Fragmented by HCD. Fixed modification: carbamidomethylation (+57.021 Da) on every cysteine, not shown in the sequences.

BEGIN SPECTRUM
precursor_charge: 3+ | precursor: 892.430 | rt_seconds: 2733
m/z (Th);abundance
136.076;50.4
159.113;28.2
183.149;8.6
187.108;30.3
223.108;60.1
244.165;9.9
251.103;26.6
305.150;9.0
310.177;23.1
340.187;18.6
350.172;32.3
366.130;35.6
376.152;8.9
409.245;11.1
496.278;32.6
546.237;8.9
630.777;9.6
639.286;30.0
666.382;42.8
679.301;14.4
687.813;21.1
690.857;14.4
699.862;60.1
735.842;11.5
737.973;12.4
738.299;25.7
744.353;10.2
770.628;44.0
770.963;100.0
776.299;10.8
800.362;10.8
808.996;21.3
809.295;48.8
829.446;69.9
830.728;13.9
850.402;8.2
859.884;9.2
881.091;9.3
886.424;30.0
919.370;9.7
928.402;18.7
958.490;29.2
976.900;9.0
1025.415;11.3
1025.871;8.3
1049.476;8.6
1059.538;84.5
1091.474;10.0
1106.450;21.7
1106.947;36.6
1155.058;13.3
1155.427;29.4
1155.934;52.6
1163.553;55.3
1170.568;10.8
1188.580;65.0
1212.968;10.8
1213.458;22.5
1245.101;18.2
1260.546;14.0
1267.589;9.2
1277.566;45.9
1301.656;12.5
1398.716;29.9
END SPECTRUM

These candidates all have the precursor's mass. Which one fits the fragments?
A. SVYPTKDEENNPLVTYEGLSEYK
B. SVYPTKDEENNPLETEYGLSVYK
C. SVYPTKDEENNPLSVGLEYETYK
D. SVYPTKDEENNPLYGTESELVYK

Choice B, SVYPTKDEENNPLETEYGLSVYK. b and y ion matches: 14 for A, 20 for B, 14 for C and 15 for D.

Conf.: 99%
Marked peaks: 136.076: Y immonium; 159.113: a_2+; 187.108: b_2+; 310.177: y_2+; 340.187: internal-PLE; 350.172: b_3+; 409.245: y_3+; 496.278: y_4+; 630.777: b_11-NH3++; 639.286: b_11++; 666.382: y_6+; 679.301: b_12-NH3++; 687.813: b_12++; 690.857: y_12-H2O++; 699.862: y_12++; 735.842: b_13-NH3++; 744.353: b_13++; 800.362: b_14-NH3++; 829.446: y_7+; 850.402: b_15-H2O++; 886.424: precursor-H2O+++; 958.490: y_8+; 1049.476: b_9+; 1059.538: y_9+; 1163.553: y_20++; 1170.568: y_10-H2O+; 1188.580: y_10+; 1245.101: y_21++; 1260.546: b_11-NH3+; 1277.566: b_11+; 1301.656: y_11+; 1398.716: y_12+